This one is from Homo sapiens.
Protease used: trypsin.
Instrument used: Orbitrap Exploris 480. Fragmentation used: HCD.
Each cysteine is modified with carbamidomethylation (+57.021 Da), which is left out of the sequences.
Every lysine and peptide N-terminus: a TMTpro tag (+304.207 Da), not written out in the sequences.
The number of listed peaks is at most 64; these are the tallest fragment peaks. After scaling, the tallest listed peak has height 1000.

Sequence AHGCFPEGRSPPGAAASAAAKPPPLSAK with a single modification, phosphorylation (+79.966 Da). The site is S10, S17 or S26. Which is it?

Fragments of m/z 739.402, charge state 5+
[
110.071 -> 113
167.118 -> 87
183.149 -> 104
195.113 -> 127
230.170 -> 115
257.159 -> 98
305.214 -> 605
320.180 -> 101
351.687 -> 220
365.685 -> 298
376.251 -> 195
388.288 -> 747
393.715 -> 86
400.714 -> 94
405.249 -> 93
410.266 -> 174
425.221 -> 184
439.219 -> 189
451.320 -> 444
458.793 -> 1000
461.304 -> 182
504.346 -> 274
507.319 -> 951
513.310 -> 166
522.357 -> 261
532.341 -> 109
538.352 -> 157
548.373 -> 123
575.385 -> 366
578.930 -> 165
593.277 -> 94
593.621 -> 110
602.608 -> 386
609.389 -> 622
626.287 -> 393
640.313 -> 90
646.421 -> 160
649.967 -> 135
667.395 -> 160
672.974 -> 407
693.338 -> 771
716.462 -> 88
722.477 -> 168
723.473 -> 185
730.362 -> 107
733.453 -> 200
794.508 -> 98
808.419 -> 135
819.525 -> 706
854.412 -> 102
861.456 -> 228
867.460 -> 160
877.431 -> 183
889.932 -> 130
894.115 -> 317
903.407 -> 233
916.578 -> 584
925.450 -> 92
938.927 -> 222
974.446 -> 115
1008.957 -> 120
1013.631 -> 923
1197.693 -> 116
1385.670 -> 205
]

The assignment to S10 agrees with b14(3+) at 602.608, b15(3+) at 626.287 and b14(2+) at 903.407, while the assignment to S17 does not. ion(s): y6(2+) at 458.793, y7(2+) at 507.319 and y7 at 1013.631 | fits: S10 | does not fit: S26. Site assignment: S10 (AHGCFPEGRS(ph)PPGAAASAAAKPPPLSAK).

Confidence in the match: probable
Labelled peaks: imm(H) (110.071), internal PP-CO (167.118), internal PP (195.113), b2(2+) (257.159), intact tag (305.214), b4(2+) (365.685), b1 (376.251), internal PPPL (405.249), y5(2+) (410.266), b5(2+) (439.219), y1 (451.320), y6(2+) (458.793), y2-H2O (504.346), y7(2+) (507.319), b2 (513.310), y2 (522.357), internal AAK (575.385), b13(3+) (578.930), b14(3+) (602.608), y3 (609.389), b15(3+) (626.287), internal AAAK (646.421), b16(3+) (649.967), b10-H3PO4(2+) (693.338), y4 (722.477), y8(2+) (723.473), b4 (730.362), y10(2+) (794.508), y5 (819.525), b14-H3PO4(2+) (854.412), b5 (877.431), b15-H3PO4(2+) (889.932), b21(3+) (894.115), b14(2+) (903.407), y6 (916.578), b16-H3PO4(2+) (925.450), b15(2+) (938.927), b16(2+) (974.446), b17-H2O(2+) (1008.957), y7 (1013.631), b10-H3PO4 (1385.670)